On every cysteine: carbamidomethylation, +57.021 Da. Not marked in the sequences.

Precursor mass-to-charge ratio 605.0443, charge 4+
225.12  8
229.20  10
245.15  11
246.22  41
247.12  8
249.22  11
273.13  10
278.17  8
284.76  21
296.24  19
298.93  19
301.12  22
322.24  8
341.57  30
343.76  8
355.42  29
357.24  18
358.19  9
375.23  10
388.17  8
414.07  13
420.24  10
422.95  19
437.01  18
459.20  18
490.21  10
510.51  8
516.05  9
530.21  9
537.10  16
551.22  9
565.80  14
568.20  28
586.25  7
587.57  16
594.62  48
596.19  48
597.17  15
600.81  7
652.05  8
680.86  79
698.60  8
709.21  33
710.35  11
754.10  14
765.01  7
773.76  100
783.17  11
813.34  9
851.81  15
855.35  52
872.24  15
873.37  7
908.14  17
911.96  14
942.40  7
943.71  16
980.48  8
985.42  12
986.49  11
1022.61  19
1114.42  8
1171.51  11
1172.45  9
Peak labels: y2 (246.22); y3 (375.23); y4 (490.21); y10(2+) (594.62); y11(2+) (652.05); y13(2+) (773.76); y13(3+) (516.05); y14(2+) (855.35); b3 (296.24); b4 (459.20); b5 (596.19); b5(2+) (298.93); b6 (709.21); b6(2+) (355.42); b7 (872.24); b7(2+) (437.01); b14(2+) (851.81); b15(2+) (908.14); y2-NH3 (229.20); y3-H2O (357.24); y5-NH3 (586.25); b3-H2O (278.17); b14(3+) or a5 (568.20); prec-H2O(4+) (600.81); b5 M+1 (597.17); b6 M+1 (710.35); b7 M+1 (873.37)
Ranked matches:
- ASHYHLYWGDDREALLDEVK: secure
Mass error: +1.4 ppm; Explained intensity: 55%; Bond coverage: 12 of 19; Protein: Probable metal-binding protein YrpE (yrpE, O05410); Position in protein: 210-229; Organism: Bacillus subtilis; Neutral mass: 2416.148 Da

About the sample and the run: Origin (species): Bacillus subtilis subsp. subtilis NCIB 3610 = ATCC 6051 = DSM 10. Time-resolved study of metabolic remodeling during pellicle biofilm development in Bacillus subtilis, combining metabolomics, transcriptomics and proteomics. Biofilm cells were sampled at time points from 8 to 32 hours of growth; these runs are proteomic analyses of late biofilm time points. Recorded for this sample: strain: NCIB 3610; material: pellicle biofilm cells; time: 32 h. The peptides come from proteins digested with trypsin. Precursors were fragmented using HCD. Fragment m/z values are accurate only to about 0.5.